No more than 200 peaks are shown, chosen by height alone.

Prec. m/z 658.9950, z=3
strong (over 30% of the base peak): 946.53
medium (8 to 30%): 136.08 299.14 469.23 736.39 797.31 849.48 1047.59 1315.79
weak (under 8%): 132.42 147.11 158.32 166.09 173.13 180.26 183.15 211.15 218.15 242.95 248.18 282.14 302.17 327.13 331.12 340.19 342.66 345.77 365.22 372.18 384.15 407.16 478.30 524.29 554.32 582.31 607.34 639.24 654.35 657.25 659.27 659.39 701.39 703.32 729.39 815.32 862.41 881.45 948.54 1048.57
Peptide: YYGGESASITPLEELFAK
Est. probability: 99%
PTMs: none; Calculated monoisotopic mass: 1973.9622 Da; Error: +0.5 ppm; Matched intensity: 82%; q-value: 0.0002
What each peak is: immonium Y = 136.08, y1+ = 147.11, internal-PL-CO = 183.15, internal-PL = 211.15, y2+ = 218.15, a2+ = 299.14, internal-SIT = 302.17, b2+ = 327.13, internal-GGES = 331.12, internal-PLE = 340.19, y3+ = 365.22, internal-LEE = 372.18, b3+ = 384.15, internal-YGGE = 407.16, internal-PLEE = 469.23, y4+ = 478.30, y9++ = 524.29, internal-PLEEL = 582.31, y5+ = 607.34, b6-H2O+ = 639.24, b6+ = 657.25, internal-PLEELF = 729.39, y6+ = 736.39, b8-H2O+ = 797.31, b8+ = 815.32, y7+ = 849.48, y8+ = 946.53, y9+ = 1047.59

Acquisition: The study covers Spodoptera frugiperda and Trichoplusia ni. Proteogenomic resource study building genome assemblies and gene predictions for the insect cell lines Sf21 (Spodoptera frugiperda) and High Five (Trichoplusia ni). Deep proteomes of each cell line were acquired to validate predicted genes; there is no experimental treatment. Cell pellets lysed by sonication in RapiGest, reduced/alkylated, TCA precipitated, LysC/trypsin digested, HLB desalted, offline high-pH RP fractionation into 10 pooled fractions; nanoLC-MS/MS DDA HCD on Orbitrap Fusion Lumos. Recorded for this sample: strain: High Five; material: cells; extract: tryptic peptides, high pH reversed-phase prefractionated; method: MaxQuant Andromeda peak list, HCD FTMS. Proteins were digested with trypsin. Charge deconvolution was applied to those fragments whose charge was readable.